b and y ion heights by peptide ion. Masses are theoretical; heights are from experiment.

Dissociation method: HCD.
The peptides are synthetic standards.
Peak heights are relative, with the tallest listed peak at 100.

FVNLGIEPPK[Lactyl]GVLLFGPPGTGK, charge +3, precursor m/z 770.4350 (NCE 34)
• 147.113: 5 y_1
• 204.134: 8 y_2
• 247.144: 16 b_2
• 278.658: 3 y_6^2
• 305.182: 6 y_3
• 361.187: 39 b_3
• 459.256: 28 y_5
• 474.271: 9 b_4
• 531.293: 8 b_5
• 556.309: 100 y_6
• 613.330: 97 y_7
• 644.377: 12 b_6
• 720.417: 6 y_14^2
• 760.399: 79 y_8
• 768.943: 43 y_15^2
• 773.419: 22 b_7
• 870.472: 3 b_8
• 873.483: 40 y_9
• 967.525: 2 b_9
• 986.567: 28 y_10
• 1085.635: 4 y_11
• 1142.657: 15 y_12
• 1167.641: 6 b_10
• 1224.662: 14 b_11
• 1323.731: 11 b_12
• 1436.815: 3 b_13
• 1439.826: 6 y_14
• 1536.878: 4 y_15

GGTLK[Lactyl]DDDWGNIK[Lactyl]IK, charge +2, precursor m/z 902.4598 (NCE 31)
• 115.050: 5 b_2
• 147.113: 46 y_1
• 216.098: 69 b_3
• 260.197: 53 y_2
• 329.182: 42 b_4
• 460.313: 100 y_3
• 529.298: 15 b_5
• 559.243: 6 b_10^2
• 573.397: 31 y_4
• 638.314: 1 y_10^2
• 687.440: 21 y_5
• 738.372: 47 y_11^2
• 744.461: 57 y_6
• 759.352: 9 b_7
• 829.407: 9 b_14^2
• 845.438: 5 y_13^2
• 930.541: 36 y_7
• 1045.568: 39 y_8
• 1060.458: 2 b_9
• 1117.480: 1 b_10
• 1160.595: 51 y_9
• 1275.622: 87 y_10
• 1344.607: 6 b_12
• 1475.738: 32 y_11

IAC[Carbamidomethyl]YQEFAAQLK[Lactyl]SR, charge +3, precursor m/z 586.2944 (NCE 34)
• 175.119: 100 y_1
• 185.128: 15 b_2
• 262.151: 31 y_2
• 462.267: 53 y_3
• 575.351: 93 y_4
• 703.410: 69 y_5
• 774.447: 56 y_6
• 845.484: 32 y_7
• 983.429: 17 b_8

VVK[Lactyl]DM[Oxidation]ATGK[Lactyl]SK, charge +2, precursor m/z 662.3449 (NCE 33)
• 147.113: 10 y_1
• 199.144: 26 b_2
• 234.145: 26 y_2
• 399.260: 21 b_3
• 434.261: 9 y_3
• 491.282: 38 y_4
• 514.287: 7 b_4
• 563.276: 55 y_9^2
• 592.330: 40 y_5
• 612.811: 12 y_10^2
• 661.323: 2 b_5
• 663.367: 34 y_6
• 732.360: 2 b_6
• 810.403: 36 y_7
• 925.430: 100 y_8
• 1125.546: 79 y_9
• 1224.614: 6 y_10

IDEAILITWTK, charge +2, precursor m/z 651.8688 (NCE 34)
• 147.113: 24 y_1
• 229.118: 100 b_2
• 248.160: 40 y_2
• 358.161: 53 b_3
• 429.198: 79 b_4
• 434.240: 55 y_3
• 535.287: 97 y_4
• 542.282: 24 b_5
• 648.372: 65 y_5
• 761.456: 97 y_6
• 874.540: 49 y_7
• 945.577: 32 y_8
• 1074.619: 28 y_9
• 1189.646: 40 y_10

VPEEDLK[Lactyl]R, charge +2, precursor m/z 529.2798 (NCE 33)
• 175.119: 27 y_1
• 197.128: 6 b_2
• 326.171: 2 b_3
• 375.235: 7 y_2
• 455.214: 1 b_4
• 479.746: 100 y_7^2
• 488.319: 11 y_3
• 570.241: 1 b_5
• 603.346: 14 y_4
• 732.389: 41 y_5
• 861.431: 51 y_6
• 958.484: 24 y_7

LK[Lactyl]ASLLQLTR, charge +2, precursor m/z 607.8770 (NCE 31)
• 175.119: 15 y_1
• 276.167: 7 y_2
• 314.207: 44 b_2
• 385.245: 13 b_3
• 389.251: 6 y_3
• 470.297: 1 b_8^2
• 472.277: 2 b_4
• 517.309: 10 y_4
• 551.335: 7 y_9^2
• 585.361: 1 b_5
• 630.393: 16 y_5
• 743.477: 12 y_6
• 826.503: 1 b_7
• 830.509: 41 y_7
• 901.547: 100 y_8
• 1101.663: 6 y_9

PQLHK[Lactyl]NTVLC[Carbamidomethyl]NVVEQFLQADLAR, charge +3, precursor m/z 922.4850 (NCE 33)
• 175.119: 26 y_1
• 226.119: 100 b_2
• 246.156: 6 y_2
• 339.203: 9 b_3
• 359.240: 22 y_3
• 395.714: 5 b_6^2
• 446.238: 14 b_7^2
• 474.267: 9 y_4
• 476.262: 5 b_4
• 495.772: 11 b_8^2
• 545.304: 21 y_5
• 552.314: 14 b_9^2
• 645.346: 5 y_11^2
• 673.363: 28 y_6
• 676.378: 7 b_5
• 786.447: 32 y_7
• 790.421: 8 b_6
• 891.468: 14 b_7
• 933.515: 28 y_8
• 990.537: 22 b_8
• 1061.574: 26 y_9
• 1103.621: 23 b_9
• 1190.616: 55 y_10
• 1289.685: 41 y_11
• 1502.796: 8 y_13

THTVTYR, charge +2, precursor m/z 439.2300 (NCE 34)
• 175.119: 18 y_1
• 338.182: 2 y_2
• 340.162: 1 b_3
• 439.230: 100 y_3
• 703.341: 3 b_6

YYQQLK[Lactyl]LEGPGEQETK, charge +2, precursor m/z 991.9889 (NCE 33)
• 147.113: 7 y_1
• 248.160: 9 y_2
• 327.134: 14 b_2
• 377.203: 6 y_3
• 455.193: 23 b_3
• 505.262: 25 y_4
• 583.251: 19 b_4
• 696.335: 10 b_5
• 788.378: 43 y_7
• 845.400: 100 y_8
• 974.443: 39 y_9
• 1087.527: 53 y_10
• 1287.643: 44 y_11
• 1400.727: 25 y_12
• 1528.785: 6 y_13